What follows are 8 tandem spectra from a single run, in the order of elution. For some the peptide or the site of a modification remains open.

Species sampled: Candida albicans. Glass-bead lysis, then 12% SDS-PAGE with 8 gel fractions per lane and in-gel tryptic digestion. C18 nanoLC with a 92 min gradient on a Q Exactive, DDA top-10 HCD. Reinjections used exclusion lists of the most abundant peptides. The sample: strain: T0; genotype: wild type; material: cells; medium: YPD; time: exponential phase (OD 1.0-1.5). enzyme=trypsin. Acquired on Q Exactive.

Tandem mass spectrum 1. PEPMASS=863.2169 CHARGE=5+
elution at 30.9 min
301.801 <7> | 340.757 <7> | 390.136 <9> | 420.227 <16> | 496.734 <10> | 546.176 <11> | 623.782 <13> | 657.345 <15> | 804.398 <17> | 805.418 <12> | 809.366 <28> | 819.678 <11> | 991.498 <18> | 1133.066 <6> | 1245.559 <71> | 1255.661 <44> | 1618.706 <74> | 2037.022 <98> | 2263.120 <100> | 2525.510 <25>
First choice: LHEHDTQQQQPPPQQQQPEPEVAEQQPEQPETKLEGK selected as M+1
How sure: possible
Ions assigned:
* 1255.661 = y11
* 2037.022 = y18
* 2263.120 = y20
* 1245.559 = b10
* 420.227 = internal QPPP

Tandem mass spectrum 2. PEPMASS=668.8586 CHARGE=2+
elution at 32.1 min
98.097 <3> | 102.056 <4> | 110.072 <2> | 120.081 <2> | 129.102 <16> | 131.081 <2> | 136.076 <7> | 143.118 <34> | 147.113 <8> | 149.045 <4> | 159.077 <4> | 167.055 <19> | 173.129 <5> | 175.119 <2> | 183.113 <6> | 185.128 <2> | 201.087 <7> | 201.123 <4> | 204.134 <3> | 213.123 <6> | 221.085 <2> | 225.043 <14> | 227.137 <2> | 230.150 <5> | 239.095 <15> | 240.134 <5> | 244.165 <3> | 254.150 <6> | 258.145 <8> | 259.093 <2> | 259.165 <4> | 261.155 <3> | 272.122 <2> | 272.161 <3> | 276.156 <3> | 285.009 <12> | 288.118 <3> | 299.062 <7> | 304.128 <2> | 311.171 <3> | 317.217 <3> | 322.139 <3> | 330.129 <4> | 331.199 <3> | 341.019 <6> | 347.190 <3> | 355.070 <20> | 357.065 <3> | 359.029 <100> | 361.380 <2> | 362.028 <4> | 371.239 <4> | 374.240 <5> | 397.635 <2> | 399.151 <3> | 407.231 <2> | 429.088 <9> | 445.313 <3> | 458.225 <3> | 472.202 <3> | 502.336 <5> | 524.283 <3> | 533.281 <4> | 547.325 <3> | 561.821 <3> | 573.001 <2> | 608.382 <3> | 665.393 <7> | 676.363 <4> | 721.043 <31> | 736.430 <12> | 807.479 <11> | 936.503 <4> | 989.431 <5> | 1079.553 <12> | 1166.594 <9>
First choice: ISAEEAAYK(cam)LGK
How sure: likely
Ions assigned:
* 147.113 = y1
* 204.134 = y2
* 317.217 = y3
* 502.336 = y4
* 665.393 = y5
* 736.430 = y6
* 807.479 = y7
* 936.503 = y8
* 533.281 = y9^2+
* 201.123 = b2
* 272.161 = b3
* 129.102 = y1-H2O
* 524.283 = y9-H2O^2+
* 183.113 = b2-H2O
* 254.150 = b3-H2O
* 173.129 = a2
* 244.165 = a3
* 102.056 = immonium E
* 136.076 = immonium Y

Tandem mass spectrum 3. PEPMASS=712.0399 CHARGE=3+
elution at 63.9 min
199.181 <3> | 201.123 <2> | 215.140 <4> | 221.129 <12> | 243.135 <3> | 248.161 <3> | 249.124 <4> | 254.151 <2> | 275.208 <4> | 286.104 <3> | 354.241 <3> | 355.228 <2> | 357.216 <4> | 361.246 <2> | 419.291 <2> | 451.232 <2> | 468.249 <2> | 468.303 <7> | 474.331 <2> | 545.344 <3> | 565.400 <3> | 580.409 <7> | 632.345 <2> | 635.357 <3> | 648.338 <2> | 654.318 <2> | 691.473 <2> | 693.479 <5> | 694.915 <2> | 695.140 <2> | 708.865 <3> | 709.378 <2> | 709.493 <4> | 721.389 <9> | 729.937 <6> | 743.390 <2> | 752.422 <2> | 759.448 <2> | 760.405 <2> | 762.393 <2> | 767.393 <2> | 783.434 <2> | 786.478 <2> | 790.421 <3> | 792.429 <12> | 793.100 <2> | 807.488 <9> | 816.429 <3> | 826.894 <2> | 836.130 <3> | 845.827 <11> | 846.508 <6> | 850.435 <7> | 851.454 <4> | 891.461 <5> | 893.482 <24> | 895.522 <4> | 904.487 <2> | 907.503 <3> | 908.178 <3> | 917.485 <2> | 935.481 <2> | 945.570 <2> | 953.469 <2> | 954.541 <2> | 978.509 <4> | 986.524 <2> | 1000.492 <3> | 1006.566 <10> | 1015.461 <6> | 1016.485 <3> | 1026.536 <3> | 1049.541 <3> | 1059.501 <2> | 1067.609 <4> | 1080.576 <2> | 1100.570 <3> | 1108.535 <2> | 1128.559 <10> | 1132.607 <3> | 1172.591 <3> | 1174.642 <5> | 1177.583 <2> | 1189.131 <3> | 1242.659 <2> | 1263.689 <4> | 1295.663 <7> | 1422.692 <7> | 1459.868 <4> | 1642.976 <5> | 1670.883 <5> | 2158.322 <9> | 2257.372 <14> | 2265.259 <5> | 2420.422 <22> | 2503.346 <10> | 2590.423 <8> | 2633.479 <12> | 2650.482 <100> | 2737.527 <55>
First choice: LKDEND(cam)VSGLITASC(cam)LLTK
How sure: possible
Other candidates: LKDE(cam)NDVSGLITASC(cam)LLTK - unlikely
Localization is not certain.
Ions assigned (first sequence):
* 248.161 = y2
* 361.246 = y3
* 474.331 = y4
* 721.389 = y6
* 792.429 = y7
* 893.482 = y8
* 1006.566 = y9
* 1263.689 = y12
* 632.345 = y12^2+
* 357.216 = b3
* 1015.461 = b9
* 1128.559 = b10
* 816.429 = y15-NH3^2+
* 468.249 = b4-H2O
* 935.481 = b17-NH3^2+
* 1100.570 = a10

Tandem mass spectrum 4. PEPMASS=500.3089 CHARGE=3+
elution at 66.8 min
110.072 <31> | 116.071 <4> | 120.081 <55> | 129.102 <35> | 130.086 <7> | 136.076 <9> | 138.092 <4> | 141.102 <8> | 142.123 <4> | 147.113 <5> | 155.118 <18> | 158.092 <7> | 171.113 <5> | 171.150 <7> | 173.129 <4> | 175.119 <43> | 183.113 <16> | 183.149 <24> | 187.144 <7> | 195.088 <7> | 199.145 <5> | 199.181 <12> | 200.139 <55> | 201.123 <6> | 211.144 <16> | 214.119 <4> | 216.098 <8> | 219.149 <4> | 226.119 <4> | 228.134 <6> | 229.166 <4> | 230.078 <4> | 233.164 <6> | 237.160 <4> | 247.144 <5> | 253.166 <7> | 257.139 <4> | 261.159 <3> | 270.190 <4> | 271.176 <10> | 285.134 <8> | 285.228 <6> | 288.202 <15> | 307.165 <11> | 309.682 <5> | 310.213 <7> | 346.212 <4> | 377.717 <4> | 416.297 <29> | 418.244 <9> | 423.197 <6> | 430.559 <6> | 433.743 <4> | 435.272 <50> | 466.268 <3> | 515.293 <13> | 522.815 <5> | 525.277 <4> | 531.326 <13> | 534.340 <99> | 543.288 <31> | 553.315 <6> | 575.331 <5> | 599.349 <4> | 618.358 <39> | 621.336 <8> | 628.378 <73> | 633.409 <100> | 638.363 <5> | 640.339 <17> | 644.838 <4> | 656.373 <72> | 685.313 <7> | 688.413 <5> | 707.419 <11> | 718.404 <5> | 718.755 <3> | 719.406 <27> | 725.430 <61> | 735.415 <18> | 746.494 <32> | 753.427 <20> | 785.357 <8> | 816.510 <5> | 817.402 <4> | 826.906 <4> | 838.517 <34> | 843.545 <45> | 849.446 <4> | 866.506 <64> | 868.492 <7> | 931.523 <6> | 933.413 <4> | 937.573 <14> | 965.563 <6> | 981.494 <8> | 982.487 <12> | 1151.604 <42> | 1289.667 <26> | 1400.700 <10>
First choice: LRE(cam)SLPLVVFLR
How sure: likely
Ions assigned:
* 175.119 = y1
* 288.202 = y2
* 435.272 = y3
* 534.340 = y4
* 633.409 = y5
* 746.494 = y6
* 843.545 = y7
* 270.190 = b2
* 543.288 = b4
* 656.373 = b5
* 753.427 = b6
* 866.506 = b7
* 158.092 = y1-NH3
* 271.176 = y2-NH3
* 418.244 = y3-NH3
* 253.166 = b2-NH3
* 525.277 = b4-H2O
* 638.363 = b5-H2O
* 735.415 = b6-H2O
* 515.293 = a4
* 628.378 = a5
* 725.430 = a6
* 838.517 = a7
* 171.150 = internal VV-CO
* 173.129 = internal SL-CO
* 183.113 = internal SL-H2O
* 183.149 = internal LP-CO
* 199.145 = internal VV
* 201.123 = internal SL
* 211.144 = internal LP
* 219.149 = internal VF-CO
* 233.164 = internal FL-CO
* 247.144 = internal VF
* 261.159 = internal FL
* 310.213 = internal PLV
* 346.212 = internal VVF
* 120.081 = immonium F

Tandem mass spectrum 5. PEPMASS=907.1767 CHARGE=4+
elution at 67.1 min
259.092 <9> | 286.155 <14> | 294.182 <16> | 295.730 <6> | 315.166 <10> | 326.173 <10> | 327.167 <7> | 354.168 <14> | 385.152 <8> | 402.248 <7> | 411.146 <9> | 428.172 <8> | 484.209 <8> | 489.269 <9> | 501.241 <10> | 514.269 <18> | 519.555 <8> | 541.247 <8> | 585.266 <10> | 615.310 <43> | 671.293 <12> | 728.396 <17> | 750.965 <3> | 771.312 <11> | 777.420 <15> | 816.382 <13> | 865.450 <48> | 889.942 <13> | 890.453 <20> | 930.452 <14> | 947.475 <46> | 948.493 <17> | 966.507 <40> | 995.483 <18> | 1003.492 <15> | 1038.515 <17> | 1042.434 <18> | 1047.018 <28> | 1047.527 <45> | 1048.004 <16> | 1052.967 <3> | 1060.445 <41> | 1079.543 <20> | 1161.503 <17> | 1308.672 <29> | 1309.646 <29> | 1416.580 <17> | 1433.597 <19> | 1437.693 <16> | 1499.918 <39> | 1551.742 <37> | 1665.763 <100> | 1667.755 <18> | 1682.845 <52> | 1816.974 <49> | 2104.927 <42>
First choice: ELEEC(cam)RQDTQSGVSLNLNNENDLTHLTGYFK selected as M+1
How sure: confident
Modifications: carbamidomethylation on C5; Residues the ladder does not order: E1-D8, Q10-G12, L15-N16, N21-L23, G28-Y29, F30-K31
Ions assigned:
* 294.182 = y2
* 514.269 = y4
* 615.310 = y5
* 728.396 = y6
* 865.450 = y7
* 966.507 = y8
* 1308.672 = y11
* 1437.693 = y12
* 1551.742 = y13
* 1665.763 = y14
* 889.942 = y15^2+
* 1003.492 = y17^2+
* 1047.018 = y18^2+
* 1060.445 = b8
* 1161.503 = b9
* 1433.597 = b12
* 948.493 = y8-H2O
* 1038.515 = y18-NH3^2+
* 354.168 = b3-H2O
* 1042.434 = b8-H2O
* 1416.580 = b12-NH3
* 259.092 = internal EE
* 315.166 = internal SLN
* 501.241 = internal RQDT
* 1047.527 = y18^2+ isotope

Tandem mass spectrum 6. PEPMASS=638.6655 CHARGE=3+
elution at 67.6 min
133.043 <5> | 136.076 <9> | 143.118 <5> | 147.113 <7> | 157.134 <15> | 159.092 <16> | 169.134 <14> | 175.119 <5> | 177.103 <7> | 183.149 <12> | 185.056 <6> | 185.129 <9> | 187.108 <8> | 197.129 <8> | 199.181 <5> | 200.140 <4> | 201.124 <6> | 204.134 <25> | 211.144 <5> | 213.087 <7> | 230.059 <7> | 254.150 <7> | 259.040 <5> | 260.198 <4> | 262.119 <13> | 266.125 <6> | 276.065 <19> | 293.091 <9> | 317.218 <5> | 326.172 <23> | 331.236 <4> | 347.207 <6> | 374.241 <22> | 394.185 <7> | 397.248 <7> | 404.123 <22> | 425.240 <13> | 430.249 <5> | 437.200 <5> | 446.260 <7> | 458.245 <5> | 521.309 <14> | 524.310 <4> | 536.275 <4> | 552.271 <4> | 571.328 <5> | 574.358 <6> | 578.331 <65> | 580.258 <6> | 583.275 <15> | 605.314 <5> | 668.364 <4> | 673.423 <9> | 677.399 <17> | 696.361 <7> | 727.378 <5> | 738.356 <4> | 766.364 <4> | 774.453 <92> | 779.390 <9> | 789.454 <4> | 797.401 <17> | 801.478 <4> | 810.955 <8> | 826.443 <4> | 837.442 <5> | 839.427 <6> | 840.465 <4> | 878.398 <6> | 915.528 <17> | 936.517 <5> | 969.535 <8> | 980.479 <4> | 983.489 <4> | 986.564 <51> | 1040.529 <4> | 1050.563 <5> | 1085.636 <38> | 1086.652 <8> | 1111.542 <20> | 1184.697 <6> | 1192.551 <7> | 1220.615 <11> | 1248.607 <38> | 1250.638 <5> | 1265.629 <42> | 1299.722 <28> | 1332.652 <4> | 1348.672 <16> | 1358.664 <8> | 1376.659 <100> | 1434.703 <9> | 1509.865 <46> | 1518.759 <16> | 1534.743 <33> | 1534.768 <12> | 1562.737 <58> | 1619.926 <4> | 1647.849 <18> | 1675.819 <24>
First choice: C(cam)DQPIDVVANQVKDALK selected as M+1
How sure: confident
Modifications: carbamidomethylation on C1; Residues the ladder does not order: C1-D2, P4-I5
Ions assigned:
* 147.113 = y1
* 260.198 = y2
* 331.236 = y3
* 446.260 = y4
* 574.358 = y5
* 673.423 = y6
* 801.478 = y7
* 915.528 = y8
* 986.564 = y9
* 1085.636 = y10
* 1184.697 = y11
* 1299.722 = y12
* 1509.865 = y14
* 276.065 = b2
* 404.123 = b3
* 969.535 = y9-NH3
* 1619.926 = y15-H2O
* 810.955 = y15-NH3^2+
* 133.043 = a1
* 326.172 = internal PID
* 425.240 = internal PIDV
* 524.310 = internal PIDVV

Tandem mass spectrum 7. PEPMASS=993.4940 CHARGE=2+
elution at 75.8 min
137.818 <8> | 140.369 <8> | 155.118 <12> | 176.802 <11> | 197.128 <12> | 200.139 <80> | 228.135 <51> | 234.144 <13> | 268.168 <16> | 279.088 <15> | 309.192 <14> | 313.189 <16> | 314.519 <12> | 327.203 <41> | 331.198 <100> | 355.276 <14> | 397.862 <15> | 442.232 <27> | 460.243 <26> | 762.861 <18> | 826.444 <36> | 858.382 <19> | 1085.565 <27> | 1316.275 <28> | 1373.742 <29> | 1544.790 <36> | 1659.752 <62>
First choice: NLVDN(deam)GWTDNLAVLEPSK
How sure: likely
Other candidates: NLVDNGWTDN(deam)LAVLEPSK - unlikely
Ions assigned (first sequence):
* 234.144 = y2
* 331.198 = y3
* 460.243 = y4
* 1085.565 = y10
* 1544.790 = y14
* 228.135 = b2
* 327.203 = b3
* 442.232 = b4
* 313.189 = y3-H2O
* 309.192 = b3-H2O
* 200.139 = a2

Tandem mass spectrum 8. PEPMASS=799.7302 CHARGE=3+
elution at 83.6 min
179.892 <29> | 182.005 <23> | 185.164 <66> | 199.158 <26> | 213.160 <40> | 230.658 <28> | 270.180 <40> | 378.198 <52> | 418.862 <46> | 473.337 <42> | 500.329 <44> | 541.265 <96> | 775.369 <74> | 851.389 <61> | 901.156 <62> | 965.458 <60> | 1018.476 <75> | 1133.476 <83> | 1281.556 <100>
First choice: VIGVSSIAAFTAFN(deam)GWYAYGSSK
How sure: probable
Modifications: deamidation on N14; Residues the ladder does not order: V1-I2, V4-F13, G15-W16, Y17-A18, G20-K23
Ions assigned:
* 378.198 = y4
* 541.265 = y5
* 775.369 = y7
* 1018.476 = y9
* 1133.476 = y10
* 213.160 = b2
* 270.180 = b3
* 185.164 = a2